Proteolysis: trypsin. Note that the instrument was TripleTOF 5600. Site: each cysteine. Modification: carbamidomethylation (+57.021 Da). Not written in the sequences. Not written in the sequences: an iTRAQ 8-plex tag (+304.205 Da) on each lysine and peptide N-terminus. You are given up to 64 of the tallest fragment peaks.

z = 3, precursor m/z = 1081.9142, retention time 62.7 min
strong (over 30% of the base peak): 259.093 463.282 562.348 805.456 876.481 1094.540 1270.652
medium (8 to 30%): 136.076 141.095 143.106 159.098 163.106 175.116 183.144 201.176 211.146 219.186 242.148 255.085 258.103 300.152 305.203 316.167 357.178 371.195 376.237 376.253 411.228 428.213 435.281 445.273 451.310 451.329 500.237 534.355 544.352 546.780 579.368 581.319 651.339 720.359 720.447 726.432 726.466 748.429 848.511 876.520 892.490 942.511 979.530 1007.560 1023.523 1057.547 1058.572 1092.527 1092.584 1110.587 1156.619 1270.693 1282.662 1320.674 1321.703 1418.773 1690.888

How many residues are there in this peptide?
Peptide length = 24 residues.

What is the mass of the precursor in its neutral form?
3242.721 Da, calculated as (m/z − 1.00728) × 3.

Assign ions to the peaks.
internal PI (211.146), internal IQ (242.148), internal EVA (300.152), internal QEV (357.178), b1 (376.253), internal QEVA (428.213), a2 (435.281), b2-H2O (445.273), y1 (451.310), b2 (463.282), a3 (534.355), b3 (562.348), y2 (579.368), y3 (726.432), b4 (748.429), b5 (805.456), b6 (876.481), y5 (942.511), b7 (1023.523), y6 (1057.547), y16-H2O++ (1058.572), b8-H2O (1092.527), y7 (1156.619), y8 (1270.652), b10 (1320.674), b13 (1690.888)

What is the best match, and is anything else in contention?
ASVWGAM[Oxidation]SPIIQEVALNVDSEFQK, 99%